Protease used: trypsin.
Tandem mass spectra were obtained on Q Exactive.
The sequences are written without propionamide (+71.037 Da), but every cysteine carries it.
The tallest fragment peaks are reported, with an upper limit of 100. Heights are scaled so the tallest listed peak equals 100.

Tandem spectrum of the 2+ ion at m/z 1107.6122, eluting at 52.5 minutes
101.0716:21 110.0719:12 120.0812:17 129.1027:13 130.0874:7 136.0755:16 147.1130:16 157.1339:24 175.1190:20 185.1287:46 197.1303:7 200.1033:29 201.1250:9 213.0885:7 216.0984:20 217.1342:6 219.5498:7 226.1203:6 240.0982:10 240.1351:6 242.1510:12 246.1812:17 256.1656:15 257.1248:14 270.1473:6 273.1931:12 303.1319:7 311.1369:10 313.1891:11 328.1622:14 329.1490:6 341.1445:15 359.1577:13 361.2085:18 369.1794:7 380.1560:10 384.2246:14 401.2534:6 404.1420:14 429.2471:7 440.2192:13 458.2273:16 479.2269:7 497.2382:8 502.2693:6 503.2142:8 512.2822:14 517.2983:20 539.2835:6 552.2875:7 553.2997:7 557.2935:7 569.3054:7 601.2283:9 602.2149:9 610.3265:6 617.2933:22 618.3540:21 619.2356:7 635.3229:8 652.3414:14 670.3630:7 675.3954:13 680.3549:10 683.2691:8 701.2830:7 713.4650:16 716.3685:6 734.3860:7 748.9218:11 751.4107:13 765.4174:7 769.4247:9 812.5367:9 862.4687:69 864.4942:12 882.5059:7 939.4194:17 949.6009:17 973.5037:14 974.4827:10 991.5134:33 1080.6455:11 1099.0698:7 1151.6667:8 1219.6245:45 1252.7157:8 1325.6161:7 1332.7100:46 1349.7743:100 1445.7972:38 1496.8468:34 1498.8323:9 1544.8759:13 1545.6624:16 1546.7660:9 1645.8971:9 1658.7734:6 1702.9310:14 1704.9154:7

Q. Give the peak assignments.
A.
y8 862.4687
b2 185.1287
y12 1332.7100
y11 1219.6245
y13 1445.7972
y9 991.5134
int(AQ) 200.1033
a2 157.1339
int(PFTGVD) 617.2933
imm. Q 101.0716
y6 618.3540
y5 517.2983
y3 361.2085
imm. F 120.0812
y2 246.1812
y1 147.1130
b3 256.1656
int(QQ) 257.1248
y16 1702.9310
b4 384.2246
b5 512.2822
b7-H2O 652.3414
int(AQQ) 328.1622
y9-H2O 973.5037
y1-H2O 129.1027
y14 1544.8759
b8-H2O 751.4107
b9-H2O 864.4942
int(LAQ) 313.1891
y9-NH3 974.4827
int(TV) 201.1250
b8 769.4247
y15 1645.8971
y7 765.4174
b6 569.3054
y1-NH3 130.0874
b9 882.5059
int(PFTGV) 502.2693

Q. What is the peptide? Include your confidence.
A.
1. ALAQQGTVLLLDEPFTGVDVK 99%
Another precursor seems to contribute: DGSVVVLGYTDAVGSDQYNQK, 2+, precursor 1108.03. Ions: b4 359.1577, b5 458.2273, b6 557.2935, y8 939.4194, y15 1658.7734